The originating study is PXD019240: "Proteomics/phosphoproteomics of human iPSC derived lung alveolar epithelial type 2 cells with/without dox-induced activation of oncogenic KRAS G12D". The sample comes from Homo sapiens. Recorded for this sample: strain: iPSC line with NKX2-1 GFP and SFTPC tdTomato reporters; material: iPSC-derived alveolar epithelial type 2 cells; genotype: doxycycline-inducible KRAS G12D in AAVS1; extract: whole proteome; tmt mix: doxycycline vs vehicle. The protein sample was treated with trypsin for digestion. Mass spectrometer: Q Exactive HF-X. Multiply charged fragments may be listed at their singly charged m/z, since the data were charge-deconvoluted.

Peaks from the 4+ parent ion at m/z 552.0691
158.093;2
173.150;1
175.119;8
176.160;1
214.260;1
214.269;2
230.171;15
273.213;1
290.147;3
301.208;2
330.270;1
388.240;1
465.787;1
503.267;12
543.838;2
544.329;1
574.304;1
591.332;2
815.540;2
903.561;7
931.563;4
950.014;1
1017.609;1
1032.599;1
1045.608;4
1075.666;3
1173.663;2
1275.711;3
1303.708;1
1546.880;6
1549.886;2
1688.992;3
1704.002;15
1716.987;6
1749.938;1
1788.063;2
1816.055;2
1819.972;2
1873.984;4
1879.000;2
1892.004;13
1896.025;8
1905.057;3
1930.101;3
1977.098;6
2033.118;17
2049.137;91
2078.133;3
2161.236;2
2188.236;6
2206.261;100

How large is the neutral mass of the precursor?
2204.247 Da, found by subtracting 1.00728 from the m/z and multiplying the difference by 4.

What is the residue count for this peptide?
A total of 14 residues.

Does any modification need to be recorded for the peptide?
The answer is yes: a TMT 6/10/11-plex tag on the N-terminus, a TMT 6/10/11-plex tag on K5 and a TMT 6/10/11-plex tag on K10.

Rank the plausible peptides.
{"(+229.16)-ASDAK(+229.16)NQEGK(+229.16)VNTR": 0.99}

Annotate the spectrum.
y1-NH3+ at 158.093 | y1+ at 175.119 | whole tag at 230.171 | a1+ at 273.213 | b1+ at 301.208 | b2+ at 388.240 | b3+ at 503.267 | b4+ at 574.304 | y6+ at 903.561 | b5+ at 931.563 | a6+ at 1017.609 | y7+ at 1032.599 | b6+ at 1045.608 | b7+ at 1173.663 | a10+ at 1688.992 | b10+ at 1716.987 | a11+ at 1788.063 | b11+ at 1816.055 | y13+ at 1905.057 | b12+ at 1930.101

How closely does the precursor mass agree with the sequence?
The calculated m/z is 552.0693, so the error is -0.4 ppm.

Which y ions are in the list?
y1, y6, y7 and y13.

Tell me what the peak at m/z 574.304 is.
Identity of m/z 574.304: b4+ - the first 4 residues (ASDA), charge 1+.

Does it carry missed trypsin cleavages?
missed=2; after K5 and K10.